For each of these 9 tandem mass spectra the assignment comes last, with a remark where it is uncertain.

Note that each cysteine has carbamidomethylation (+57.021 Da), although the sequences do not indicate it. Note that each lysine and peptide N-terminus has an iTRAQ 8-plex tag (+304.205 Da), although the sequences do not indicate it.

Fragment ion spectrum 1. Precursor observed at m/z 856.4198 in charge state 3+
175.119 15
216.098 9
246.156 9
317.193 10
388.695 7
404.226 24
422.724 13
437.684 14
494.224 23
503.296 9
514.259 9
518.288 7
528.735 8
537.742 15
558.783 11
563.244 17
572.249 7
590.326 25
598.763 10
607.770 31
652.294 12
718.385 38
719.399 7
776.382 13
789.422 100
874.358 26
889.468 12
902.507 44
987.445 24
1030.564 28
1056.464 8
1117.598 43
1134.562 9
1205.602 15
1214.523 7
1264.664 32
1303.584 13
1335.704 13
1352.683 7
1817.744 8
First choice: S[+79.9663]GSSNGLSSAAFSQLAQSVSAAR [0.50] or SGS[+79.9663]SNGLSSAAFSQLAQSVSAAR [0.30] or SGSS[+79.9663]NGLSSAAFSQLAQSVSAAR [0.20]
Too few site-determining ions to place the modification firmly.
Precursor neutral mass: 2566.238 Da
Peak identities, taking the likeliest candidate:
y1 175.119
internal-SQ 216.098
y2 246.156
y3 317.193
y4 404.226
y5 503.296
b3-H3PO4 518.288
y6 590.326
y7 718.385
y7 13C 719.399
b6-H3PO4 776.382
y8 789.422
b6 874.358
b7-H3PO4 889.468
y9 902.507
b7 987.445
y10 1030.564
b8-H2O 1056.464
y11 1117.598
b10-H3PO4 1134.562
b11-H3PO4 1205.602
y12 1264.664
b11 1303.584
y13 1335.704
b12-H3PO4 1352.683

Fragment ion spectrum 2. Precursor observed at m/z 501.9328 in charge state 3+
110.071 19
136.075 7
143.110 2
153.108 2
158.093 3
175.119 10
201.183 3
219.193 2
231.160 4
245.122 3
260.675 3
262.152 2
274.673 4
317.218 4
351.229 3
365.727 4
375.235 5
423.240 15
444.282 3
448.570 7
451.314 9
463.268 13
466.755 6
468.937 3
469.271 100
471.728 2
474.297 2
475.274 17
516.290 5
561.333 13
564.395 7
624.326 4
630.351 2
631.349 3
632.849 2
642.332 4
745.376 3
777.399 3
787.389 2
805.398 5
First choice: RSIS[+79.9663]DSVLSR [0.95] or RS[+79.9663]ISDSVLSR [0.05]
Too few site-determining ions to place the modification firmly.
Precursor neutral mass: 1502.777 Da
Peak identities, taking the likeliest candidate:
y1-NH3 158.093
y1 175.119
b1²⁺ 231.160
y2-NH3 245.122
y2 262.152
b2²⁺ 274.673
b4-H3PO4²⁺ 365.727
y3 375.235
b5-H3PO4²⁺ 423.240
b6-H3PO4²⁺ 466.755
p-H3PO4³⁺ 469.271
y4 474.297
b7-H3PO4²⁺ 516.290
y5 561.333
y7-H3PO4 745.376

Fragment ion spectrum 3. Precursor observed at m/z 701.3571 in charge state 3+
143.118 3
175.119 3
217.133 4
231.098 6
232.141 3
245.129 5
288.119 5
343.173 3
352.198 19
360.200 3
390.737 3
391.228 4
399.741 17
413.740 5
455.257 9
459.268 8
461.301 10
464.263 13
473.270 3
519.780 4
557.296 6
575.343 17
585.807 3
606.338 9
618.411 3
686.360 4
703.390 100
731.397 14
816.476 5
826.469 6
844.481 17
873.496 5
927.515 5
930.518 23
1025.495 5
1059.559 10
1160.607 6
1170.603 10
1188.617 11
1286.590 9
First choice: no peptide assigned
Precursor neutral mass: 2101.049 Da

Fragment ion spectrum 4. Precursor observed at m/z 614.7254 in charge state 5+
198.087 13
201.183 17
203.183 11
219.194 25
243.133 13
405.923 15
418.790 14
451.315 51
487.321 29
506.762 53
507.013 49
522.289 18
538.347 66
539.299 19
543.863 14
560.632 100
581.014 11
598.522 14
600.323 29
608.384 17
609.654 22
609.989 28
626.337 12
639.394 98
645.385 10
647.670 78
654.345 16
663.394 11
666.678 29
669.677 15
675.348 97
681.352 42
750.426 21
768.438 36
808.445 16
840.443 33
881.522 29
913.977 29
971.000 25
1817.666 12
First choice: VKHLESM[+15.9949]DDFNTM[+15.9949]LETSK [0.99]
Precursor neutral mass: 3068.591 Da
Peak identities:
internal-LE 243.133
b5³⁺ 405.923
b2²⁺ 418.790
y1 451.315
b3²⁺ 487.321
b8³⁺ 522.289
y2 538.347
b4²⁺ 543.863
b9³⁺ 560.632
b5²⁺ 608.384
b10³⁺ 609.654
b10³⁺ 13C 609.989
y3 639.394
b11³⁺ 647.670
b12³⁺ 681.352
y4-H2O 750.426
y4 768.438
b9²⁺ 840.443
y5 881.522
b10²⁺ 913.977
b11²⁺ 971.000

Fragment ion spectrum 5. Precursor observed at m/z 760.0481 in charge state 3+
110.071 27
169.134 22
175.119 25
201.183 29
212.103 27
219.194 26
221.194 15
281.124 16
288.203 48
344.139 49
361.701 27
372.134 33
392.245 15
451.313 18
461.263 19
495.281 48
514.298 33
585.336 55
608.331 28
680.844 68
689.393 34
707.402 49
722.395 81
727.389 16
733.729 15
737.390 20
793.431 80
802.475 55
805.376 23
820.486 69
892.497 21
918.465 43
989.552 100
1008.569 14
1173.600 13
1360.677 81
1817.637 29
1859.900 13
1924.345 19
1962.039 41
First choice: SS[+79.9663]FVLPGGCPVAHAPELR [0.95]
Precursor neutral mass: 2277.122 Da
Peak identities:
Imm-H 110.071
y1 175.119
internal-PGG 212.103
y2 288.203
y6²⁺ 361.701
internal-PGGC 372.134
b1 392.245
b2-H3PO4 461.263
y9²⁺ 495.281
y4 514.298
y5 585.336
b3-H3PO4 608.331
y13²⁺ 680.844
b4-H3PO4 707.402
y6 722.395
p-H3PO4³⁺ 727.389
y14²⁺ 737.390
y7 793.431
b4 805.376
b5-H3PO4 820.486
y8 892.497
b5 918.465
y9 989.552
y13 1360.677

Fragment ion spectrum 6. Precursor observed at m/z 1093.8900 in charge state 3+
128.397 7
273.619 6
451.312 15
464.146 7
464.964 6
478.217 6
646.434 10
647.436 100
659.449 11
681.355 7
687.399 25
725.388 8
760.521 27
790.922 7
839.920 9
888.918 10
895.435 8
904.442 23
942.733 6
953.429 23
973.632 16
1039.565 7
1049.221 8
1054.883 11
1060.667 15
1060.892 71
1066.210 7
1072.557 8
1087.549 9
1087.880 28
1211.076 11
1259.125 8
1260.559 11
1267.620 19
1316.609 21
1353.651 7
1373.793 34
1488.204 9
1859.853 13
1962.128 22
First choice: unidentified
Precursor neutral mass: 3278.648 Da

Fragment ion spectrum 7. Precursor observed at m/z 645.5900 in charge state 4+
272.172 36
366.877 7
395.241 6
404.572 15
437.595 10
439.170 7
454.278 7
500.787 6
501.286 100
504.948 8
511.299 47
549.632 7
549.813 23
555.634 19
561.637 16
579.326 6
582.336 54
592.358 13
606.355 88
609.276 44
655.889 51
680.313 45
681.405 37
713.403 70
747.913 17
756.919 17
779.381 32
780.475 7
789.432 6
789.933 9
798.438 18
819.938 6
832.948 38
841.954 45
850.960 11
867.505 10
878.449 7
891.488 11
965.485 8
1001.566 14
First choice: RPSIENPLVDSTSVVAGLS[+79.9663]PR as its M+1 isotope [0.99]
Precursor neutral mass: 2578.331 Da (M+1 peak)
Peak identities:
y2 272.172
y3 439.170
y4-H3PO4 454.278
b6²⁺ 501.286
y5-H3PO4 511.299
b7²⁺ 549.813
y6-H3PO4 582.336
b8²⁺ 606.355
y5 609.276
b9²⁺ 655.889
y6 680.313
y7-H3PO4 681.405
b10²⁺ 713.403
b11-H2O²⁺ 747.913
b11²⁺ 756.919
y7 779.381
y8-H3PO4 780.475
b12-H2O²⁺ 798.438
b13-H2O²⁺ 841.954
b13²⁺ 850.960
y9-H3PO4 867.505
y8 878.449
b14-H2O²⁺ 891.488
y9 965.485
b6 1001.566

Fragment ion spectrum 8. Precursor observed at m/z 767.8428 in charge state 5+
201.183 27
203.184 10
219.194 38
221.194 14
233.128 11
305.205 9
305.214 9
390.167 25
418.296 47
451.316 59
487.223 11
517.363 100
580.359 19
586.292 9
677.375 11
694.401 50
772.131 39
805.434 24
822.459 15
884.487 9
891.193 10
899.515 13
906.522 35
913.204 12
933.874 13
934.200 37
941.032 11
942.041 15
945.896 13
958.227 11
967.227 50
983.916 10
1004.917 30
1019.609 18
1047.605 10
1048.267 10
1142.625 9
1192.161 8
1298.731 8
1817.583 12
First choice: LVPYEIISDKDKPM[+15.9949]IEVIQNEK as its M+1 isotope [0.90] or LVPYEIISDKDKP[+15.9949]MIEVIQNEK as its M+1 isotope [0.10]
Too few site-determining ions to place the modification firmly.
Precursor neutral mass: 3834.178 Da (M+1 peak)
Peak identities, taking the likeliest candidate:
cleaved tag 305.214
internal-PYE 390.167
b1 418.296
y1 451.316
internal-PM[+15.9949]IE 487.223
b2 517.363
y2 580.359
internal-PM[+15.9949]IEV 586.292
y3-NH3 677.375
y3 694.401
b12³⁺ 772.131
y4-NH3 805.434
y4 822.459
b15³⁺ 891.193
b5 906.522
b16³⁺ 934.200
b17³⁺ 967.227
b18³⁺ 1004.917
b6 1019.609
b19³⁺ 1047.605

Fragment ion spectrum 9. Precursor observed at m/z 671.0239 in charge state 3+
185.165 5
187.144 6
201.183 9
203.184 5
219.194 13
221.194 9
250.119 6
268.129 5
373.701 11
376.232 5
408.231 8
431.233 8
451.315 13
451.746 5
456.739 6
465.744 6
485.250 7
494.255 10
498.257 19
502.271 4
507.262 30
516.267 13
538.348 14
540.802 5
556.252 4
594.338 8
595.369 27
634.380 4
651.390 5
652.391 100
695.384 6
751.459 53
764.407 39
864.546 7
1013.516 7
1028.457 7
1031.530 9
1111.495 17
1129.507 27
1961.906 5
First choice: STTTS[+79.9663]PSTIVGGSK [0.95]
Precursor neutral mass: 2010.050 Da
Peak identities:
y5²⁺ 376.232
y1 451.315
y2 538.348
b3 594.338
y3 595.369
y4-H2O 634.380
y4 652.391
b4 695.384
y5 751.459
b5-H3PO4 764.407
y6 864.546
b7-H2O 1028.457
b8-H2O 1129.507

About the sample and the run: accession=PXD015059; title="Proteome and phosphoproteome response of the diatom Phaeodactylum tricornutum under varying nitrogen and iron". Sampled organism(s): Phaeodactylum tricornutum. Spectra from LTQ Orbitrap Velos.